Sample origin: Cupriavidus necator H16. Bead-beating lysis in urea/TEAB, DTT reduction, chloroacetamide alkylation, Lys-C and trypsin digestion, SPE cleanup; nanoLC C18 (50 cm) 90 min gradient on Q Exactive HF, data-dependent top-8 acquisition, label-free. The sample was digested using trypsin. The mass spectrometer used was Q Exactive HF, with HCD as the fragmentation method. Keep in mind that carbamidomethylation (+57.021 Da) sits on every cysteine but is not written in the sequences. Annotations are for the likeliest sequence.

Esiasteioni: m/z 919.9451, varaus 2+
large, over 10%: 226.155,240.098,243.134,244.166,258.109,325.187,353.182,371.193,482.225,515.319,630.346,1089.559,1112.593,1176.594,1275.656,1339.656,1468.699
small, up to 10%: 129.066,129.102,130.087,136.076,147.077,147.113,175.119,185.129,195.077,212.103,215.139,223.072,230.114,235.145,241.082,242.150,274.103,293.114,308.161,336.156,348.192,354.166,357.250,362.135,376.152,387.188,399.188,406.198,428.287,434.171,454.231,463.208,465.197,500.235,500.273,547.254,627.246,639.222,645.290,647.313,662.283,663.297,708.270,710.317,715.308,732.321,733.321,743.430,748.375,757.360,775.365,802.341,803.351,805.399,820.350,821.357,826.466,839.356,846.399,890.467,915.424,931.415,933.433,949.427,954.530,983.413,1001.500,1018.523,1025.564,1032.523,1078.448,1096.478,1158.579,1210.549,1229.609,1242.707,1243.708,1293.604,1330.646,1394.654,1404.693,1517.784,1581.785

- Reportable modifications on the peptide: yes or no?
  Yes. To report: oxidation on M9 and deamidation on N11.

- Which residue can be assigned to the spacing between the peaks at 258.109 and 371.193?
  Between the peaks lies a gap of 113.084, matching leucine or isoleucine (L/I), for which the residue mass is 113.084.

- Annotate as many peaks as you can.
  147.113 -> y1; 244.166 -> y2; 357.250 -> y3; 428.287 -> y4; 515.319 -> y5; 630.346 -> y6; 743.430 -> y7; 890.467 -> y8; 1018.523 -> y9; 1089.559 -> y10; 1176.594 -> y11; 1339.656 -> y12; 1468.699 -> y13; 1581.785 -> y14; 258.109 -> b2; 371.193 -> b3; 500.235 -> b4; 663.297 -> b5; 949.427 -> b8; 129.102 -> y1-H2O; 130.087 -> y1-NH3; 226.155 -> y2-H2O; 826.466 -> y8-CH4SO; 954.530 -> y9-CH4SO; 1001.500 -> y9-NH3; 1025.564 -> y10-CH4SO; 1112.593 -> y11-CH4SO; 1158.579 -> y11-H2O; 1275.656 -> y12-CH4SO; 1404.693 -> y13-CH4SO; 1517.784 -> y14-CH4SO; 240.098 -> b2-H2O; 241.082 -> b2-NH3; 353.182 -> b3-H2O; 354.166 -> b3-NH3; 482.225 -> b4-H2O; 645.290 -> b5-H2O; 732.321 -> b6-H2O; 803.351 -> b7-H2O; 931.415 -> b8-H2O; 1078.448 -> b9-H2O; 230.114 -> a2; 185.129 -> int. AI; 215.139 -> int. LE-CO; 242.150 -> int. QL; 243.134 -> int. LE; 274.103 -> int. N[+0.9840]SA; 293.114 -> int. EY; 376.152 -> int. M[+15.9949]IN[+0.9840]; 387.188 -> int. IN[+0.9840]SA; 406.198 -> int. LEY; 434.171 -> int. SAQM[+15.9949]; 136.076 -> imm. Y

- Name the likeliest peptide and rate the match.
  EQLEYSAQM[+15.9949]IN[+0.9840]SAIPK
Chance of being right: 99%

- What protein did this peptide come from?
  Uptake hydrogenase large subunit (hoxG, P31891), residues 436 to 451.

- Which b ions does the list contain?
  b2, b3, b4, b5 and b8.

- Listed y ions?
  y1, y2, y3, y4, y5, y6, y7, y8, y9, y10, y11, y12, y13 and y14.